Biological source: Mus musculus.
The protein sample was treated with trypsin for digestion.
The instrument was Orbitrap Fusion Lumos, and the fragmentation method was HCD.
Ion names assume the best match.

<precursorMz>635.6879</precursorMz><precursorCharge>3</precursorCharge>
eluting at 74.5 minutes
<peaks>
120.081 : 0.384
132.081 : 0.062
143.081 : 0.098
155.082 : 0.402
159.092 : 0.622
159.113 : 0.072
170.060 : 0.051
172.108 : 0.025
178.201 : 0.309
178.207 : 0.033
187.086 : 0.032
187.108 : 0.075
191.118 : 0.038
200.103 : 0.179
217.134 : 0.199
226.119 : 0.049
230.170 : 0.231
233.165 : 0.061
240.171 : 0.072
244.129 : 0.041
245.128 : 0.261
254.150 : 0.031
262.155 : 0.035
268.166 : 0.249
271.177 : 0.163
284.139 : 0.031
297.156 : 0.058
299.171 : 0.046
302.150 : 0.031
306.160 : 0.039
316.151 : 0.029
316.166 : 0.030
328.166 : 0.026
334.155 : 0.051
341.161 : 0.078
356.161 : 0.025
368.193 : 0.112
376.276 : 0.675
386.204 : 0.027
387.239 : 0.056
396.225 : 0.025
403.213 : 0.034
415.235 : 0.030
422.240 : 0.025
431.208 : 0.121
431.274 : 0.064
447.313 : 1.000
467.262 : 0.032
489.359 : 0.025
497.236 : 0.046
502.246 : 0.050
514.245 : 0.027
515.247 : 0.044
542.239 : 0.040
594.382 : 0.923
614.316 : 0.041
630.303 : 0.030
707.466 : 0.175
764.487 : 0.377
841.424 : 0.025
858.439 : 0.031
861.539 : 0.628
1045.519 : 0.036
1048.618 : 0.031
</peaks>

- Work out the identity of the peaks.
  447.31 (y2); 594.38 (y3); 376.28 (y1); 861.54 (y6); 159.09 (imm W); 155.08 (internal PG); 120.08 (imm F); 764.49 (y5); 245.13 (internal PF); 268.17 (internal PGL); 230.17 (cleaved tag); 217.13 (internal PF-CO); 200.10 (b3); 707.47 (y4); 271.18 (a4); 431.21 (internal PFW); 368.19 (b5-H2O); 143.08 (b2); 341.16 (internal WPG); 187.11 (internal VS); 159.11 (internal VS-CO); 431.27 (y6^2); 334.16 (internal FW); 226.12 (internal GVS-H2O); 299.17 (b4); 244.13 (internal GVS); 614.32 (b7); 306.16 (internal FW-CO); 467.26 (b6-H2O); 284.14 (internal WP); 858.44 (b9); 415.24 (internal PGLF); 316.15 (internal SVE); 386.20 (b5); 172.11 (a3)

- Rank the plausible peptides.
  AAGVSVEPFWPGLFAK(tmt), 99%

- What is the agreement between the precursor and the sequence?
  The error is +1.0 ppm relative to the theoretical m/z of 635.6872.

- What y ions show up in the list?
  y1, y2, y3, y4, y5 and y6.

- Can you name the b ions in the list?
  b2, b3, b4, b5, b7 and b9.

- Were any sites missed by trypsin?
  Zero missed sites.